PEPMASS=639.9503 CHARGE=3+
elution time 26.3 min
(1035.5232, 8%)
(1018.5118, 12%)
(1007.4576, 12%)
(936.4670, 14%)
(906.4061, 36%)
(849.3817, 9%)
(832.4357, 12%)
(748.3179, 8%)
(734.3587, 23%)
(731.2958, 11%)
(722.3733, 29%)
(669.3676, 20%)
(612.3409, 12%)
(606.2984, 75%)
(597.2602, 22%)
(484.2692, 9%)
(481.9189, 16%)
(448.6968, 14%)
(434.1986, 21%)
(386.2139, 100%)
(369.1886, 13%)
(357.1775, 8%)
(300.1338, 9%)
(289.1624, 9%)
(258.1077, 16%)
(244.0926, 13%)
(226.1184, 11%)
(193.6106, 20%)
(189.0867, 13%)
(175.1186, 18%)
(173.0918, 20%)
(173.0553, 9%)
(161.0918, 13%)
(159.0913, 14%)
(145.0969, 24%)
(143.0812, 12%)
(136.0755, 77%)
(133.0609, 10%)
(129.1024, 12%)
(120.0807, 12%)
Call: TAENFANYTGDQGYPGGR
Match probability: 99%
Formula: C82H116N24O30 | Mass error: +0.1 ppm | Cleavages seen: 10 of 17 | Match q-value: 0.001
Peak annotations: y1 175.1186, y3 289.1624, y4 386.2139, y4^2+ 193.6106, y6 606.2984, y7 734.3587, y8 849.3817, y9 906.4061, y10 1007.4576, b2 173.0918, b7 748.3179, y4-17 369.1886, b7-17 731.2958, a2 145.0969, GD internal 173.0553, EN internal 244.0926, Imm-F 120.0807, Imm-Y 136.0755

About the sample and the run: Origin (species): Arabidopsis thaliana. Thylakoids from rosettes solubilised with digitonin, fractions pelleted by differential centrifugation; short SDS-PAGE, in-gel trypsin digestion; C18 nanoLC 60 min gradient, Q Exactive HF data-dependent MS/MS, iRT peptides spiked. Digested with trypsin. Fragmentation | HCD.